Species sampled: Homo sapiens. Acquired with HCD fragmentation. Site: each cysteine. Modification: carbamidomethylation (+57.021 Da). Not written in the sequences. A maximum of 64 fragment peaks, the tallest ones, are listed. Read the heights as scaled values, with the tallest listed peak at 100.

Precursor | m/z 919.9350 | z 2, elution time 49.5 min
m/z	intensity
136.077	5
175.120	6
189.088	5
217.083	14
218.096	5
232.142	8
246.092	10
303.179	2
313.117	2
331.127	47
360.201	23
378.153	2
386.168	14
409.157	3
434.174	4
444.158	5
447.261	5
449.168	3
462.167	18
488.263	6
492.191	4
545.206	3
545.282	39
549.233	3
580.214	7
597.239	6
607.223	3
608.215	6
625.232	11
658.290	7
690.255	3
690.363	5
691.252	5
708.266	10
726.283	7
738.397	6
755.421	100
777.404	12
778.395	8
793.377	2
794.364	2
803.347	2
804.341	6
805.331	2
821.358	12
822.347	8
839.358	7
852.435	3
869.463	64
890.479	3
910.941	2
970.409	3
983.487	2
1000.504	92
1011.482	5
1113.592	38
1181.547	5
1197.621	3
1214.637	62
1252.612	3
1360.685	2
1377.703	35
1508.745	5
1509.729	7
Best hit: SENMYTIMNPIGQGAGR
Probability correct: 99%
Other possibilities: n/a
Modified residues: none
Share of listed intensity explained: 83%
Backbone bonds with an ion: 14 of 16
Protein match: Single-stranded DNA-binding protein 4 (SSBP4, Q9BWG4)
Position in protein: 286-302
Organism: Homo sapiens
Neutral mass: 1837.855 Da
Order not shown by the fragments: S1-E2, P10-I11
Peak annotations:
- 755.421: y8
- 1000.504: y10
- 869.463: y9
- 1214.637: y12
- 331.127: b3
- 545.282: y6
- 1113.592: y11
- 1377.703: y13
- 360.201: y4
- 462.167: b4
- 217.083: b2
- 821.358: b7-H2O
- 625.232: b5
- 708.266: b6-H2O
- 246.092: NM internal
- 232.142: y2
- 839.358: b7
- 726.283: b6
- 175.120: y1
- 488.263: y5
- 738.397: y8-NH3
- 597.239: a5
- 1508.745: y14
- 189.088: a2
- 136.077: imm. Y
- 218.096: NM-CO internal
- 444.158: b4-H2O
- 434.174: a4
- 1197.621: y12-NH3
- 970.409: b8
- 852.435: y9-NH3
- 409.157: NMY internal
- 607.223: b5-H2O
- 1360.685: y13-NH3
- 983.487: y10-NH3
- 303.179: y3
- 313.117: b3-H2O